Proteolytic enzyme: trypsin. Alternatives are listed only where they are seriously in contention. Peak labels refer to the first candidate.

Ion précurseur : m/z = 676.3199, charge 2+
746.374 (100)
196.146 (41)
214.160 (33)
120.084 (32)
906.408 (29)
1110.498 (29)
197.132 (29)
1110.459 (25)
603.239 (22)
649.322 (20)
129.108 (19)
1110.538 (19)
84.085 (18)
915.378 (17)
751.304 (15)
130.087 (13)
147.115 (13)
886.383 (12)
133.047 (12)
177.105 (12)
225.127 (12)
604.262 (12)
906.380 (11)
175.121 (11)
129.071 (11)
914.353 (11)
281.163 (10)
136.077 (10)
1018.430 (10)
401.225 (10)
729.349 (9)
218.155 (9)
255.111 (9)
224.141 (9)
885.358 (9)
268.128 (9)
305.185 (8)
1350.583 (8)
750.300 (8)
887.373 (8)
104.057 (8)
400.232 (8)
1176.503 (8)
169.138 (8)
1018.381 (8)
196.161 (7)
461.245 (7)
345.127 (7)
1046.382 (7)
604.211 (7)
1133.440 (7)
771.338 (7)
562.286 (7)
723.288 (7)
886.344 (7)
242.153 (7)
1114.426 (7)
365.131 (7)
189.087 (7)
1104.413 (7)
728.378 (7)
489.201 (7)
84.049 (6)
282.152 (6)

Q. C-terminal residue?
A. The residue is arginine (R).

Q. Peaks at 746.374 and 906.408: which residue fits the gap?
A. Measured gap 160.034 versus residue mass 160.031: a match to cysteine (C) with carbamidomethylation.

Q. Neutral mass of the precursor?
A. 1350.625 Da, the result of (m/z minus 1.00728) times 2.

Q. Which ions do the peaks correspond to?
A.
y(1) +R 175.121
y(4) +SQA 461.245
y(5) +T 562.286
y(6) +S 649.322
y(7) +P 746.374
y(8) +C[Carbamidomethyl] 906.408
y(10) +GF 1110.498
b(2) +QI 242.153
y(7)-H2O 728.378
y(7)-NH3 729.349
b(2)-H2O 224.141
b(2)-NH3 225.127
b(3)-H2O 281.163

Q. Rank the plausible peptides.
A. {"QIGFC[Carbamidomethyl]PSTSQAR": "99%"}

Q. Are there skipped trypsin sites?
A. No missed sites.